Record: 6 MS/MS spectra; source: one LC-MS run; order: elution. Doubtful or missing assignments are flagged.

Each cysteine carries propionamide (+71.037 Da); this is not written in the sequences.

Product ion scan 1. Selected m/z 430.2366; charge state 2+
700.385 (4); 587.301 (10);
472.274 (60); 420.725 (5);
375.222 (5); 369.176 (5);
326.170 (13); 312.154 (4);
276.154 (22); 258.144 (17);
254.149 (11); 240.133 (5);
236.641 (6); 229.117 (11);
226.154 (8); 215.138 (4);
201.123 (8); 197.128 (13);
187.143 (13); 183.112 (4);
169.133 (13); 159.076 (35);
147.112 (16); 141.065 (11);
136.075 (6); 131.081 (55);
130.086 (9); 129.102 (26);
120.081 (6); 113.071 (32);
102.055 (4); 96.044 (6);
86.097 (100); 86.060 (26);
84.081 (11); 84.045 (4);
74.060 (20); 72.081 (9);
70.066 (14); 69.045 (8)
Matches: {"GTLDPVEK isolated at M+1": "high"}
Mods: none
Elemental formula: C37H63N9O14
Calculated mass: 857.4494 Da
Observed mass: 858.459 Da (M+1 peak)
Fragment matches: 86.097 -> Imm-L/I, 472.274 -> y4, 131.081 -> a2, 159.076 -> b2, 129.102 -> y1-H2O, 276.154 -> y2, 74.060 -> Imm-T, 258.144 -> y2-H2O, 147.112 -> y1, 70.066 -> Imm-P, 326.170 -> internal LDP, 169.133 -> internal PV-CO, 187.143 -> internal TL-CO, 197.128 -> internal PV, 229.117 -> internal LD, 84.081 -> Imm-K-NH3, 141.065 -> b2-H2O, 254.149 -> b3-H2O, 587.301 -> y5, 130.086 -> y1-NH3, 72.081 -> Imm-V, 201.123 -> internal LD-CO, 236.641 -> y4²⁺, 369.176 -> b4-H2O, 375.222 -> y3, 420.725 -> parent-H2O²⁺, 84.045 -> Imm-E-H2O, 102.055 -> Imm-E, 312.154 -> internal DPV, 215.138 -> internal TL, 700.385 -> y6

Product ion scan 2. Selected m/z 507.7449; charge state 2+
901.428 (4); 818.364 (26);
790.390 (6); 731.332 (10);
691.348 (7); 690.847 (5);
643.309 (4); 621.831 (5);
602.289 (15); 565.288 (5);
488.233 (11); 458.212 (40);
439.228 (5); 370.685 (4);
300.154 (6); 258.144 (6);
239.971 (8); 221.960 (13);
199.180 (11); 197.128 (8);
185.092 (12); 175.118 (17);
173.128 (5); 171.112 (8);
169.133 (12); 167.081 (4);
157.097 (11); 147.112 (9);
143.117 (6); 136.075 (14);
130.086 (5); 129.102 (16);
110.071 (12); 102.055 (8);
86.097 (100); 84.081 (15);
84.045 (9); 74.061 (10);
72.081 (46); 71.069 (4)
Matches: {"VPSEYTYR": "high"}
Mods: none
Elemental formula: C46H67N11O15
Calculated mass: 1013.4818 Da
Mass error: -6.5 ppm
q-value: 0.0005
Observed mass: 1013.475 Da
Fragment matches: 72.081 -> Imm-V, 458.212 -> y7²⁺, 818.364 -> y6, 175.118 -> y1, 602.289 -> y4, 136.075 -> Imm-Y, 169.133 -> a2, 74.061 -> Imm-T, 731.332 -> y5, 84.045 -> Imm-E-H2O, 197.128 -> b2, 102.055 -> Imm-E, 439.228 -> y3

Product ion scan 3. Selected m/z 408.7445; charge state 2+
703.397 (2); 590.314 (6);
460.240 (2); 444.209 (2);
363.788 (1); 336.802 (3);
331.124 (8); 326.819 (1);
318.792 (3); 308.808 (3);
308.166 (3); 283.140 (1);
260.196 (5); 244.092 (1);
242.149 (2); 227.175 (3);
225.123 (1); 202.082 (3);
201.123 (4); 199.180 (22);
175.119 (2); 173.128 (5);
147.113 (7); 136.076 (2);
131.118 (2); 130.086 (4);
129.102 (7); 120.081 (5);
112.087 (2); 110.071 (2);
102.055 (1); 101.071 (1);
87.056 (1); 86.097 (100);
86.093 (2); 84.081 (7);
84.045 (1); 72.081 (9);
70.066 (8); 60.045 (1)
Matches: {"LLSNELK": "high"}
Mods: none
Elemental formula: C36H65N9O12
Calculated mass: 815.4753 Da
Mass error: -1.0 ppm
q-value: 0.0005
Observed mass: 815.474 Da
Fragment matches: 86.097 -> Imm-L/I, 199.180 -> a2, 331.124 -> internal SNE, 147.113 -> y1, 129.102 -> y1-H2O, 84.081 -> Imm-K-NH3, 590.314 -> y5, 260.196 -> y2, 173.128 -> internal LS-CO, 201.123 -> internal LS, 130.086 -> y1-NH3, 227.175 -> b2, 202.082 -> internal SN, 444.209 -> internal LSNE, 703.397 -> y6, 244.092 -> internal NE, 84.045 -> Imm-E-H2O, 102.055 -> Imm-E, 87.056 -> Imm-N, 60.045 -> Imm-S

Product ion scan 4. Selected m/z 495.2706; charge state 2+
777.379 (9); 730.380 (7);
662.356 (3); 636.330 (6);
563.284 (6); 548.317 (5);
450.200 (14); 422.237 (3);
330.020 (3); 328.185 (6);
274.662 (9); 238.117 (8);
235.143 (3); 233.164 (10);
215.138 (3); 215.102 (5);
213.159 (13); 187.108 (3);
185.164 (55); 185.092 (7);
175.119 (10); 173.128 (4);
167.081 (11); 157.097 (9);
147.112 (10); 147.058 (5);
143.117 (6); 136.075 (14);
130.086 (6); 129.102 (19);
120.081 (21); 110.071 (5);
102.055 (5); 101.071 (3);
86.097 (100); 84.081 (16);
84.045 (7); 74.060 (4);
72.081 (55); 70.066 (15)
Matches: {"LVDVICEK": "very high"}
Mods: only the fixed ones
Elemental formula: C43H76N10O14S
Calculated mass: 988.5263 Da
Mass error: +0.3 ppm
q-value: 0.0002
Observed mass: 988.527 Da
Fragment matches: 86.097 -> Imm-L/I, 72.081 -> Imm-V, 185.164 -> a2, 129.102 -> y1-H2O, 84.081 -> Imm-K-NH3, 450.200 -> y3, 213.159 -> b2, 147.112 -> y1, 777.379 -> y6, 84.045 -> Imm-E-H2O, 563.284 -> y4, 130.086 -> y1-NH3, 328.185 -> b3, 102.055 -> Imm-E, 215.102 -> internal VD, 187.108 -> internal VD-CO, 662.356 -> y5

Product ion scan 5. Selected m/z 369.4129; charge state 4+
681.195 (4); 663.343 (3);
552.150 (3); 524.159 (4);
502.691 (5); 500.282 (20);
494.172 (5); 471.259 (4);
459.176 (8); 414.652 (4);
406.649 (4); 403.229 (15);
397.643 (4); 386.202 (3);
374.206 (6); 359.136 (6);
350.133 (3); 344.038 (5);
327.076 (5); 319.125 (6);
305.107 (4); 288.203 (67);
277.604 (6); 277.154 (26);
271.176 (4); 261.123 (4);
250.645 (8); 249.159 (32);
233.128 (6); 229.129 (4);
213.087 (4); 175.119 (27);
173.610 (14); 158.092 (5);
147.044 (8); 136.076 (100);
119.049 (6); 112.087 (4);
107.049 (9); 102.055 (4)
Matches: {"EEDEEEDVPGQAK": "low"}
Observed mass: 1473.622 Da
Fragment matches: 500.282 -> y5, 403.229 -> y4, 173.610 -> y3²⁺, 250.645 -> y5²⁺, 102.055 -> a1, 386.202 -> y4-NH3

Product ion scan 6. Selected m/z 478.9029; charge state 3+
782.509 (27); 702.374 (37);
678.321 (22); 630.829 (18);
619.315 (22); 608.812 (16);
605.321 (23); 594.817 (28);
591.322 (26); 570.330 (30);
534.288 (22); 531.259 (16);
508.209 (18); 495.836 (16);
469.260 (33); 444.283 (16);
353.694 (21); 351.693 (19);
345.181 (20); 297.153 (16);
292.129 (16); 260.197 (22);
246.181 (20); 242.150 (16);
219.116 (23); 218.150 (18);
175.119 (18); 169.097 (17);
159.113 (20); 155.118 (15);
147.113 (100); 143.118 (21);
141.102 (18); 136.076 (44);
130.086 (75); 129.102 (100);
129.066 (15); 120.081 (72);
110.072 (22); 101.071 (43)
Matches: no confident match
Observed mass: 1433.687 Da

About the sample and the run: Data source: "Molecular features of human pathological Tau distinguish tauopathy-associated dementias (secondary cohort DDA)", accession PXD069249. The sample is from Homo sapiens. Brain homogenised, sarkosyl-insoluble fraction isolated, FASP digestion with trypsin, C18 desalting; nanoLC (120 min gradient, C18) on Q Exactive, label-free DDA with HCD. Experimental condition: material: brain tissue, Brodmann area 39; extract: sarkosyl-insoluble fraction; clinical group: corticobasal degeneration. Cleavage enzyme: trypsin. Measured on Q Exactive HF (HCD).